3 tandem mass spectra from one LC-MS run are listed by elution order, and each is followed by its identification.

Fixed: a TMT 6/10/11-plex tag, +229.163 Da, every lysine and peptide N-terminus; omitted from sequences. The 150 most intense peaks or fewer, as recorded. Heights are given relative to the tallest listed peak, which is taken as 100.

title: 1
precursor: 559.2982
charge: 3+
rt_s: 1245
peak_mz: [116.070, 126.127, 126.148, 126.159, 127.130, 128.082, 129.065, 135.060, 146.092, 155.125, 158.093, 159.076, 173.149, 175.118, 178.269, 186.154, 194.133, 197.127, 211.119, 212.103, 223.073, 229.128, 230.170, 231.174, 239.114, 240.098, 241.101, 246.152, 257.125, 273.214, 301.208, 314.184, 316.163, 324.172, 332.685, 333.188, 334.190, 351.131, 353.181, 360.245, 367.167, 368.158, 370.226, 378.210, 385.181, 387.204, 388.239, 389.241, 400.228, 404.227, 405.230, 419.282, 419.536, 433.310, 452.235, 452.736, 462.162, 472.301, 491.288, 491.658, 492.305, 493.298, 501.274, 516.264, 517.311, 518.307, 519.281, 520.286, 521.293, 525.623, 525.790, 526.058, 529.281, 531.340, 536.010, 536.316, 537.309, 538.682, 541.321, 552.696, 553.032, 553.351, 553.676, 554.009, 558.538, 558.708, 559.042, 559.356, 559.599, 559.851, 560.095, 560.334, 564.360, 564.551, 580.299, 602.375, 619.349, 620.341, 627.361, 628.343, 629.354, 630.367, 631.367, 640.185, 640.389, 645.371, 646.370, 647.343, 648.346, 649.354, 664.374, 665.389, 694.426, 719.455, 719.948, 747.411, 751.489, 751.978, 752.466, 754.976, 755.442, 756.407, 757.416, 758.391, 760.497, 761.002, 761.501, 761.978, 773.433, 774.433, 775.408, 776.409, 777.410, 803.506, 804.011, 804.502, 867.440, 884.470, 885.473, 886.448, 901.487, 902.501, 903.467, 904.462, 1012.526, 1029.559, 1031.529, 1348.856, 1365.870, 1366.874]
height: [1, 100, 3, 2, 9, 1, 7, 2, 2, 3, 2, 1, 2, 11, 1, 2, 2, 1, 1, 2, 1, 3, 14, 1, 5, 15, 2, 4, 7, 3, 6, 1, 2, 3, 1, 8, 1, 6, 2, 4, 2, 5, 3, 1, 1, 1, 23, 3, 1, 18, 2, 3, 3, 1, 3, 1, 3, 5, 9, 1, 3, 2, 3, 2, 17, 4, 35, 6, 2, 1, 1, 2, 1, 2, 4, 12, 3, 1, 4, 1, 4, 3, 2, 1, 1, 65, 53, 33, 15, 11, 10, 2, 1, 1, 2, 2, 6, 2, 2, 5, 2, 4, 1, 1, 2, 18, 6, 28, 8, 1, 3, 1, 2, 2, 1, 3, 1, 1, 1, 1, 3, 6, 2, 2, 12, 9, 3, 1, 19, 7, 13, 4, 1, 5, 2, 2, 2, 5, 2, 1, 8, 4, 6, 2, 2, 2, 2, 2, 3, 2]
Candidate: ASMQQQQQLASAR, 0.99
Labelled peaks: tag reporter = 126.127 | tag reporter = 127.130 | y1-NH3 = 158.093 | AS internal = 159.076 | y1 = 175.118 | y2-NH3 = 229.128 | tag ion = 230.170 | tag ion 13C = 231.174 | y2 = 246.152 | QQ internal = 257.125 | a1 = 273.214 | b1 = 301.208 | y6-H2O^2+ = 314.184 | y3-NH3 = 316.163 | y3 = 333.188 | y3 13C = 334.190 | a2 = 360.245 | b2-H2O = 370.226 | y7-H2O^2+ = 378.210 | y4-NH3 = 387.204 | b2 = 388.239 | b2 13C = 389.241 | y4 = 404.227 | y4 13C = 405.230 | a3 = 491.288 | b3-H2O = 501.274 | y5 = 517.311 | b3 = 519.281 | b3 13C = 520.286 | b3 13C2 = 521.293 | a4 = 619.349 | y6-H2O = 627.361 | y6-NH3 = 628.343 | y6 = 645.371 | y6 13C = 646.370 | b4 = 647.343 | b4 13C = 648.346 | b4 13C2 = 649.354 | y7-NH3 = 756.407 | y7-NH3 13C = 757.416 | y7 = 773.433 | y7 13C = 774.433 | b5 = 775.408 | b5 13C = 776.409 | b5 13C2 = 777.410 | y8-NH3 = 884.470 | y8-NH3 13C = 885.473 | b6-NH3 = 886.448 | y8 = 901.487 | b6 = 903.467 | y9-NH3 = 1012.526 | y9 = 1029.559 | b7 = 1031.529

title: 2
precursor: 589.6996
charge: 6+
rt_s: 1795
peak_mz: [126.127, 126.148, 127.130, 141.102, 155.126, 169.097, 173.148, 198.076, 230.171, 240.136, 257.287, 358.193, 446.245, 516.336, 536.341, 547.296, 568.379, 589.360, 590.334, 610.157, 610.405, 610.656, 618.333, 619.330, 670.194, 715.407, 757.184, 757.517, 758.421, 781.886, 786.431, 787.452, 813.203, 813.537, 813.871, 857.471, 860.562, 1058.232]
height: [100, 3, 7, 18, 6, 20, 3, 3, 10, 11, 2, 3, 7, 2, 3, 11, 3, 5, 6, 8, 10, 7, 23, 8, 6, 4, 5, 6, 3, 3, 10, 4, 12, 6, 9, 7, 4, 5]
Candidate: SETAPAAPAAPAPAEKTPVKKKAR, 0.90
Labelled peaks: tag reporter = 126.127 | tag reporter = 127.130 | tag ion = 230.171 | APA internal = 240.136 | b2 = 446.245 | b3 = 547.296 | b4 = 618.333 | b6 = 786.431 | y14^3+ = 813.203 | y14^3+ 13C = 813.537 | y14^3+ 13C2 = 813.871 | b7 = 857.471 | y16^3+ = 860.562

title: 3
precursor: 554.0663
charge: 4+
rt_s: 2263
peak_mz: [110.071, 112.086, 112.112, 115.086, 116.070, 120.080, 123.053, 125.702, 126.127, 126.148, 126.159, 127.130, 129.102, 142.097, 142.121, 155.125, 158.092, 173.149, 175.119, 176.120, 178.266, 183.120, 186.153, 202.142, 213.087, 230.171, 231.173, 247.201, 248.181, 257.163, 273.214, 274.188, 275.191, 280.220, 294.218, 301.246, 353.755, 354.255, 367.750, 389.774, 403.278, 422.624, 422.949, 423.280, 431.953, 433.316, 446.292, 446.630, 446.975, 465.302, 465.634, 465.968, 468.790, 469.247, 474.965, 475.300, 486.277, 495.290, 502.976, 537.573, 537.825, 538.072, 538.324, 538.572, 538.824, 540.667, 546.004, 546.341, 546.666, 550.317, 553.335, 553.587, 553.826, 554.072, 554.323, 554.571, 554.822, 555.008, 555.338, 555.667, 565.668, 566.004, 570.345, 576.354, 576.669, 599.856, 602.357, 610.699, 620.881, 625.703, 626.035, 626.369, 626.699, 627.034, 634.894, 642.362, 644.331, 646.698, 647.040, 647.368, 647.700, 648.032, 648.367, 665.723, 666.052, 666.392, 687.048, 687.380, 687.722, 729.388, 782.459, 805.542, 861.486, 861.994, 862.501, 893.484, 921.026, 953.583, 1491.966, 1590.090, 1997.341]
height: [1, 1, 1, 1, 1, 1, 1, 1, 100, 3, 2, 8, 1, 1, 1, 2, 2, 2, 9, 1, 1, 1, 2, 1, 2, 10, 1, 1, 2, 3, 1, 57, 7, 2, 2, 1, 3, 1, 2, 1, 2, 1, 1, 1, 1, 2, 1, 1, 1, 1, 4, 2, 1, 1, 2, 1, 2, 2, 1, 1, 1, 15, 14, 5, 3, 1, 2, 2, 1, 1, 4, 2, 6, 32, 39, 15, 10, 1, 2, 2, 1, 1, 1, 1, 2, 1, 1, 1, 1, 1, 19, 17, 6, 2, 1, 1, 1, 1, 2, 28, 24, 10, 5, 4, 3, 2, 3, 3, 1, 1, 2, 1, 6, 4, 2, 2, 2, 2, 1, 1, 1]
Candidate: KFAMKEM(ox)GTPDVR, 0.90; else KFAM(ox)KEMGTPDVR, 0.05
Labelled peaks (best match): immonium R-NH3 = 112.086 | immonium F = 120.080 | tag reporter = 126.127 | tag reporter = 127.130 | y1-NH3 = 158.092 | y1 = 175.119 | y1 13C = 176.120 | PD internal = 213.087 | tag ion = 230.171 | tag ion 13C = 231.173 | y2-NH3 = 257.163 | y2 = 274.188 | y2 13C = 275.191 | b1^2+ = 294.218 | b2^2+ = 367.750 | b3^2+ = 403.278 | b5^3+ = 431.953 | b4^2+ = 468.790 | y4-NH3 = 469.247 | b6^3+ = 474.965 | b6^3+ 13C = 475.300 | y4 = 486.277 | b9^3+ = 576.669 | y6 = 644.331 | b11^3+ = 647.368 | b11^3+ 13C = 647.700 | b11^3+ 13C2 = 648.032 | b11^3+ 13C3 = 648.367 | b3 = 805.542

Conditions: Species listed for the study: Homo sapiens and Rattus norvegicus. The peptides come from proteins digested with Arg-C. The fragmentation method was HCD, and the measurements were made on Orbitrap Fusion Lumos.